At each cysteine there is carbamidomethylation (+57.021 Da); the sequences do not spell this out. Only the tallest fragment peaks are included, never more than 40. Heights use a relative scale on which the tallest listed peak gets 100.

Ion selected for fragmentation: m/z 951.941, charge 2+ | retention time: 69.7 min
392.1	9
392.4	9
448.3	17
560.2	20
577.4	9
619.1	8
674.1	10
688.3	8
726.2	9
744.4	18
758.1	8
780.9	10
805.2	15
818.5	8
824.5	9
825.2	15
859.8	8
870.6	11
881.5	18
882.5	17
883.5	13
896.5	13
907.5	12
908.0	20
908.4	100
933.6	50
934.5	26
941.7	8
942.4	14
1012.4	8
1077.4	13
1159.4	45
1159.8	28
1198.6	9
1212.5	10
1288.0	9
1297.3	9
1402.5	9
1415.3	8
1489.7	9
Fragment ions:
577.4	y4
1159.4	y10
1402.5	y13 +DGA
1489.7	y14 +S
780.9	y15++ +A
859.8	y17++ +SA
744.4	b9
Proposed sequence: LASAASDGAPVDEAACLER
Confidence: probable
Modified residues: only the fixed ones; Theoretical neutral mass: 1901.8789 Da; Matched intensity: 16%; Bond coverage: 6 of 18; Organism: Prymnesium parvum; Precursor neutral mass: 1901.867 Da; Order not shown by the fragments: L1-A2, S3-A4, D7-A9, P10-A15, C16-R19

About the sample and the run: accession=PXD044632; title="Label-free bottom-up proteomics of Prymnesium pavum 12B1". The sample material stems from Prymnesium parvum. Sample details: strain: 12B1; material: lyophilized cell pellet; extract: tryptic peptides (urea/SDS lysate). Protease: trypsin. Spectra were recorded on Orbitrap Fusion using CID fragmentation. Low-resolution MS/MS; allow 0.5 m/z on fragment masses.